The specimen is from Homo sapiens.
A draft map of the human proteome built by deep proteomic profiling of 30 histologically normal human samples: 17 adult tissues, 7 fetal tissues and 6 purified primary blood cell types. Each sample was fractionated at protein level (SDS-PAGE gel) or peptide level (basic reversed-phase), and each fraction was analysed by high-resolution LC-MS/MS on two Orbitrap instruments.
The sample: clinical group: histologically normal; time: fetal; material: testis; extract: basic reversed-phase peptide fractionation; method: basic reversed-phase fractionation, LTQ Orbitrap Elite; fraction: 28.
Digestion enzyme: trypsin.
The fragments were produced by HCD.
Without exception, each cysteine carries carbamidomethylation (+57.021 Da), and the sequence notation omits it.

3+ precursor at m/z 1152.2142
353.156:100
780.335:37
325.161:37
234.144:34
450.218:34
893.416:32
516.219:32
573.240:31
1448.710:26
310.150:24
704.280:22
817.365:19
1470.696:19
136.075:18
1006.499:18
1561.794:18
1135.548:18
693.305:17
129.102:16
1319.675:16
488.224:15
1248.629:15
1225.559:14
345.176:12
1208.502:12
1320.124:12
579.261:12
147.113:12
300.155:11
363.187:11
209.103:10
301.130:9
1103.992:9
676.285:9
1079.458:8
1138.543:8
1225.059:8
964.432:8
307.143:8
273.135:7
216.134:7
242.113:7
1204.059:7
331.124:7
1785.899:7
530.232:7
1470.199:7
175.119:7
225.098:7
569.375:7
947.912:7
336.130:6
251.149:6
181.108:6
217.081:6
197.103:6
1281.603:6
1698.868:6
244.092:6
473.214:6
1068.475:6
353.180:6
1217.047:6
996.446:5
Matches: {"(carb)-TAHYGMLFDEYQGLSHLEALEILSNESESK": "99%"}
Modified residues: carbamylation on the N-terminus; Elemental formula: C151H228N38O53S; Bonds covered: 23 of 29; Protein's organism: Homo sapiens; Order taken from the database: T1-H3, Y11-L14, S15-H16
Labelled peaks:
- 353.156: b3
- 780.335: y7
- 325.161: a3
- 234.144: y2
- 450.218: y4
- 893.416: y8
- 516.219: b4
- 573.240: b5
- 1448.710: y13
- 704.280: b6
- 817.365: b7
- 1470.696: y26++ iso1
- 136.075: Y immonium
- 1006.499: y9
- 1561.794: y14
- 1135.548: y10
- 693.305: y6
- 129.102: y1-H2O
- 1319.675: y12
- 488.224: a4
- 1248.629: y11
- 1225.559: b21++ iso1
- 345.176: y3-H2O
- 1208.502: b10
- 579.261: y5
- 147.113: y1
- 363.187: y3
- 209.103: internal AH
- 301.130: internal HY
- 1103.992: b19++
- 676.285: a6
- 1079.458: b9
- 1225.059: b21++
- 964.432: b8
- 273.135: internal HY-CO
- 216.134: y2-H2O
- 331.124: internal SNE
- 1785.899: y16
- 1470.199: y26++
- 225.098: internal SH
- 251.149: internal HL
- 181.108: internal AH-CO
- 217.081: internal ES
- 197.103: internal SH-CO
- 1281.603: b22++
- 244.092: internal NE
- 1068.475: b18++